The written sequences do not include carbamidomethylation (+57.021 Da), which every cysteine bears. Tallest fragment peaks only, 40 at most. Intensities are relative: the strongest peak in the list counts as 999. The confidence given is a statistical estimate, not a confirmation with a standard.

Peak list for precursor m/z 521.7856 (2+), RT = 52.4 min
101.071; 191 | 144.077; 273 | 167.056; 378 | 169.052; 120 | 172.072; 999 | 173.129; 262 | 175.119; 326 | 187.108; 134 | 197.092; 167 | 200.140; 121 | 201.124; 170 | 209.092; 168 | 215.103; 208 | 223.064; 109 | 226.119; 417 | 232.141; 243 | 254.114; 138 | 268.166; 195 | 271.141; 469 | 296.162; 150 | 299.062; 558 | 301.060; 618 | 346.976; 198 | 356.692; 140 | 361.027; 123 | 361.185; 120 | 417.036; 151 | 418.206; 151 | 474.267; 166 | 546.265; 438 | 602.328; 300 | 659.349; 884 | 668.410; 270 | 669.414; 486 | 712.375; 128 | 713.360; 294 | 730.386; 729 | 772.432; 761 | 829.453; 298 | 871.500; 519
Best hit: (carb)-QVLLQNER (0.85)
Mods: carbamylation on the N-terminus; Elemental formula: C43H75N15O15; Calculated monoisotopic mass: 1041.5567 Da; Precursor mass error: -0.1 ppm; Bonds covered: 6 of 7; Species: Homo sapiens; Stretches of unproven order: N6-E7
Peak identities: 175.119 -> y1, 418.206 -> y3, 546.265 -> y4, 659.349 -> y5, 772.432 -> y6, 871.500 -> y7, 172.072 -> b1, 271.141 -> b2, 254.114 -> b2-NH3, 144.077 -> a1, 101.071 -> Q immonium

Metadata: The sample was taken from Homo sapiens. Experimental condition: strain: OSU-CLL; material: cells; treatment: alkyne-tagged analog 19; time: 2 h; extract: click-chemistry biotin azide streptavidin pull-down, tryptic digest. The protease used was trypsin. Setup: Orbitrap Fusion Lumos, HCD.